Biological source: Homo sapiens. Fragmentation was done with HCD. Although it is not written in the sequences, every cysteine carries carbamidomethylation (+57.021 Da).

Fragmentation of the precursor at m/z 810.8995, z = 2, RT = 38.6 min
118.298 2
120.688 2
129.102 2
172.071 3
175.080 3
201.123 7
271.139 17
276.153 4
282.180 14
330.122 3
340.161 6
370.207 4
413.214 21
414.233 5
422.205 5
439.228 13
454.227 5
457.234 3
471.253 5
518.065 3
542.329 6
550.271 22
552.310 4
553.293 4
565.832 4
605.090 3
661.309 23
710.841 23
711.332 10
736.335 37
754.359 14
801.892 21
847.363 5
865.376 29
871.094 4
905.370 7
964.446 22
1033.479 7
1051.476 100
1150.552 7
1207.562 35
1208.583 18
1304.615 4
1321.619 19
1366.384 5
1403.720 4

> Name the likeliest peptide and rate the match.
LSVNGVSVEGEHHEK
Confidence: 99%

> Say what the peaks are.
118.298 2 ?
120.688 2 ?
129.102 2 y_1-H2O+
172.071 3 int NG
175.080 3 ?
201.123 7 b_2+
271.139 17 int VNG
276.153 4 y_2+
282.180 14 b_3-H2O+
330.122 3 ?
340.161 6 ?
370.207 4 int VNGV
413.214 21 y_3+
414.233 5 b_4+
422.205 5 ?
439.228 13 ?
454.227 5 b_5-NH3+
457.234 3 ?
471.253 5 b_5+
518.065 3 ?
542.329 6 ?
550.271 22 y_4+
552.310 4 b_6-H2O+
553.293 4 b_6-NH3+
565.832 4 ?
605.090 3 ?
661.309 23 y_12++
710.841 23 y_13++
711.332 10 ?
736.335 37 y_6+
754.359 14 y_14++
801.892 21 prec-H2O++
847.363 5 y_7-H2O+
865.376 29 y_7+
871.094 4 ?
905.370 7 ?
964.446 22 y_8+
1033.479 7 ?
1051.476 100 y_9+
1150.552 7 y_10+
1207.562 35 y_11+
1208.583 18 b_12+
1304.615 4 ?
1321.619 19 y_12+
1366.384 5 ?
1403.720 4 ?

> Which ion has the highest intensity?
m/z 1051.476 is identified as y_9+, representing the last 9 residues (SVEGEHHEK), charge 1+.

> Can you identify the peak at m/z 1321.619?
The peak at m/z 1321.619 comes from y_12+, that is, the last 12 residues (NGVSVEGEHHEK), charge 1+.

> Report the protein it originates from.
Protein lin-7 homolog A (LIN7A, O14910), residues 156 to 170; number of other genes with the same peptide: 1.